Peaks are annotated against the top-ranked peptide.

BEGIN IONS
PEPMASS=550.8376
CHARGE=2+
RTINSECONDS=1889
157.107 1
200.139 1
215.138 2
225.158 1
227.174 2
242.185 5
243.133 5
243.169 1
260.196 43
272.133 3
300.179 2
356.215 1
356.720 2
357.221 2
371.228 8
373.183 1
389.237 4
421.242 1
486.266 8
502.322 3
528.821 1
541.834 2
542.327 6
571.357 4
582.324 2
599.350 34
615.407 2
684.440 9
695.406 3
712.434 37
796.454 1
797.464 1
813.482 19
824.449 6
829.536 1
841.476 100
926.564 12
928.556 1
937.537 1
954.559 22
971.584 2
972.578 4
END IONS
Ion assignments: 260.196 y2+ +LK | 389.237 y3+ +E | 502.322 y4+ +L | 615.407 y5+ +L | 357.221 b3+ +LSR | 486.266 b4+ +E | 599.350 b5+ +L | 300.179 b5++ | 712.434 b6+ +L | 356.720 b6++ | 841.476 b7+ +E | 421.242 b7++ | 954.559 b8+ +L | 242.185 y2-H2O+ | 243.169 y2-NH3+ | 371.228 y3-H2O+ | 582.324 b5-NH3+ | 695.406 b6-NH3+ | 824.449 b7-NH3+ | 937.537 b8-NH3+ | 571.357 a5+ | 684.440 a6+ | 813.482 a7+ | 926.564 a8+ | 541.834 precursor-H2O++ | 542.327 precursor-NH3++ | 215.138 internal-EL-CO | 227.174 internal-LL | 243.133 internal-EL | 356.215 internal-ELL | 373.183 internal-SRE
Likeliest peptide: LSRELLELK
Conf.: 0.75
Neutral mass: 1099.661 Da

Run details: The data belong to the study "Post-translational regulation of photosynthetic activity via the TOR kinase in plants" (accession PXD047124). Organism of origin: Nicotiana benthamiana. Experimental condition: material: leaf; treatment: biotin labelling; time: 2 h; extract: streptavidin enrichment of biotinylated proteins. The digestion used trypsin. The mass spectrometer used was Q Exactive, with HCD as the fragmentation method.